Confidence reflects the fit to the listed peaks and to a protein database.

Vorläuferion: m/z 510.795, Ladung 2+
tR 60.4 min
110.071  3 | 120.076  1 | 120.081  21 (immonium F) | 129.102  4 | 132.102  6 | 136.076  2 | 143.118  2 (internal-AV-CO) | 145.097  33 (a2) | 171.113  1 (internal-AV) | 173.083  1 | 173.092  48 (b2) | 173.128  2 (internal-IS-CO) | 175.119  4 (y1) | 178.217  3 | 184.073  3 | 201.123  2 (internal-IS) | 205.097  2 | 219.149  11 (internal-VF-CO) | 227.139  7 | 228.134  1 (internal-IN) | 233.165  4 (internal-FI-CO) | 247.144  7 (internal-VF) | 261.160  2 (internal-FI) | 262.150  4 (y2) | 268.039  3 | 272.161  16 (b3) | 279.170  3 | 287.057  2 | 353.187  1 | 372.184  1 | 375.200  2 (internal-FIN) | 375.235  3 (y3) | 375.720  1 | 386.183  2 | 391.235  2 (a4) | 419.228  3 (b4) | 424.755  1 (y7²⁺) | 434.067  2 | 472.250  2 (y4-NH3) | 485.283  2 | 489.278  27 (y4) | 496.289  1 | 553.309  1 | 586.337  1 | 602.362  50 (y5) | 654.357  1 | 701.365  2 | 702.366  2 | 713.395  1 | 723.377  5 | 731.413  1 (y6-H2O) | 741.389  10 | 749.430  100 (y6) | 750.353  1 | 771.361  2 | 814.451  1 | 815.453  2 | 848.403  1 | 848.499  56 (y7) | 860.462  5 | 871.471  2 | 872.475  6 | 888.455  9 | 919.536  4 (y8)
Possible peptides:
1. TAVFINISR 99%
Share of listed intensity explained: 80%
Cleavages seen: 8 of 8
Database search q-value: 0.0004
Source protein: Glyoxylate reductase/hydroxypyruvate reductase (GRHPR, Q9UBQ7)
Organism: Homo sapiens
Observed mass: 1019.575 Da

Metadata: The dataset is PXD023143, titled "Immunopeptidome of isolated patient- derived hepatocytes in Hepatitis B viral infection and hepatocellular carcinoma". Derived from Homo sapiens. Experimental condition: extract: HLA-I bound peptides (immunoprecipitation). Protease: none. The instrument in this experiment was Orbitrap Fusion Lumos; ions were fragmented by HCD.